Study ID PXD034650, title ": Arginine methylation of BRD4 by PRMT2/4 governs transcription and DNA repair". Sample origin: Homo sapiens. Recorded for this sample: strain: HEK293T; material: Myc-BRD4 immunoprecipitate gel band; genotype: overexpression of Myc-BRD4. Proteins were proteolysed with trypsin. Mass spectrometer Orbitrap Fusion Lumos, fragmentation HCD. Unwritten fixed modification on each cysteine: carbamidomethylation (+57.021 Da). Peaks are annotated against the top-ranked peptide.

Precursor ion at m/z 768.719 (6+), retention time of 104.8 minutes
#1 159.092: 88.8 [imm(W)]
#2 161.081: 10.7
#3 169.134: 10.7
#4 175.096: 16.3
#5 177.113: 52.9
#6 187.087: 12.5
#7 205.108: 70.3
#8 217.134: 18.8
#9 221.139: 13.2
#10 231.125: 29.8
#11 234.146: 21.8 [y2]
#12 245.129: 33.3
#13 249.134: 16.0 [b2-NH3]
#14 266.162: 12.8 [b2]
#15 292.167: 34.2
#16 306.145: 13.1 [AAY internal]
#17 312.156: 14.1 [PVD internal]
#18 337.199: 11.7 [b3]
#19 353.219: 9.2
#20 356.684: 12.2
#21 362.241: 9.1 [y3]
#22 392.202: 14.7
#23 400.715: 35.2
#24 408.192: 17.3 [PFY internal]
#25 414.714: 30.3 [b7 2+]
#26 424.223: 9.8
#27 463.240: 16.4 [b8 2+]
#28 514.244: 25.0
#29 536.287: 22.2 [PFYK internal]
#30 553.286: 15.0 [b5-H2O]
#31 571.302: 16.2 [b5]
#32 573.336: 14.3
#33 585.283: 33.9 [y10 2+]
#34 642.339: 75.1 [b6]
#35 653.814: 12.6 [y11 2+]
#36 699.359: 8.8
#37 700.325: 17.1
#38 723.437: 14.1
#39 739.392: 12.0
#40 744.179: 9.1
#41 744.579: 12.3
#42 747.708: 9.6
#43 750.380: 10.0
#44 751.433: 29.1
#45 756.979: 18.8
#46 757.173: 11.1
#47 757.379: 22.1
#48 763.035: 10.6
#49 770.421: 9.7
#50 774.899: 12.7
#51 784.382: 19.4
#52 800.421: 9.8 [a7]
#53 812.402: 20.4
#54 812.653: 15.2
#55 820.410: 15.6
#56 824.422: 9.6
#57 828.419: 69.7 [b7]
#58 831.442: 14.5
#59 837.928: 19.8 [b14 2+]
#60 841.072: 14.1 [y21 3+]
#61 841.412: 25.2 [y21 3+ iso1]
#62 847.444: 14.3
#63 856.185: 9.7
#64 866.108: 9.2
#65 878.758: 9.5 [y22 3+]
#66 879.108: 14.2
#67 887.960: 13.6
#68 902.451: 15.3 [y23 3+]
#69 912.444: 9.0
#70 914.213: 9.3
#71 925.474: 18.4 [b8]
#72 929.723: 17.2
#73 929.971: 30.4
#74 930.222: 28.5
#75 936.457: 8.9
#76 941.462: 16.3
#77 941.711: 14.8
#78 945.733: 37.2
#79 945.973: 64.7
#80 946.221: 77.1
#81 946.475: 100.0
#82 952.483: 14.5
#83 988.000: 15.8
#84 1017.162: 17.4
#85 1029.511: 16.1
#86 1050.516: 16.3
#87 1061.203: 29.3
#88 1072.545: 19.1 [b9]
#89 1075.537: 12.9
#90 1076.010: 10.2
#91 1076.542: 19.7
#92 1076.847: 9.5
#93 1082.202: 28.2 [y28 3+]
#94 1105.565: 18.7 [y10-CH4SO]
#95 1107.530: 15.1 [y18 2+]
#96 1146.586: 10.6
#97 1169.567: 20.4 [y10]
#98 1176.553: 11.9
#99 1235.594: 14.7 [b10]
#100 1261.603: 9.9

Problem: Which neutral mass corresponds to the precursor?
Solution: Neutral mass: 4606.270 Da; formula: (m/z − 1.00728) × 6.

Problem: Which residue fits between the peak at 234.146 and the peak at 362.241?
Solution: The two peaks differ by 128.095; this matches lysine (K), residue mass 128.095.

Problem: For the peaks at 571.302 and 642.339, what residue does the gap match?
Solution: Gap: 71.037 | Match: alanine (A) | Residue mass: 71.037

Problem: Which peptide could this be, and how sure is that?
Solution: KHAAYAWPFYKPVDVEALGLHDYCDIIKHPM(+15.99)DM(+15.99)STIKSK, 98%

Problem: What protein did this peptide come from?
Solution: Bromodomain-containing protein 4 (BRD4, O60885), residues 368 to 406.